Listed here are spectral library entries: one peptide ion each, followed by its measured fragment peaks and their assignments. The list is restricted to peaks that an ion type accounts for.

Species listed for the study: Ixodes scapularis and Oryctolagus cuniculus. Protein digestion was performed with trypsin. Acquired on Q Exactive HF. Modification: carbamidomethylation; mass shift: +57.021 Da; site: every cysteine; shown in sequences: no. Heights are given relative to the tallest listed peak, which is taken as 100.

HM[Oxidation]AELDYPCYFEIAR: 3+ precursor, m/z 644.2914
136.077,100 <immonium Y>
175.120,29 <y1>
201.125,34 <internal LD-CO>
229.119,13 <internal LD>
230.097,16 <internal PC-CO>
258.091,27 <internal PC>
285.104,11 <b2>
359.242,16 <y3>
421.155,10 <internal YPC>
485.183,15 <b4>
488.288,24 <y4>
528.256,47 <y8++>
635.355,62 <y5>
649.300,23 <b6-CH4SO>
713.297,67 <b6>
798.421,76 <y6>
812.361,19 <b7-CH4SO>
876.363,44 <b7>
958.452,51 <y7>
1055.505,40 <y8>
Match confidence: 0.98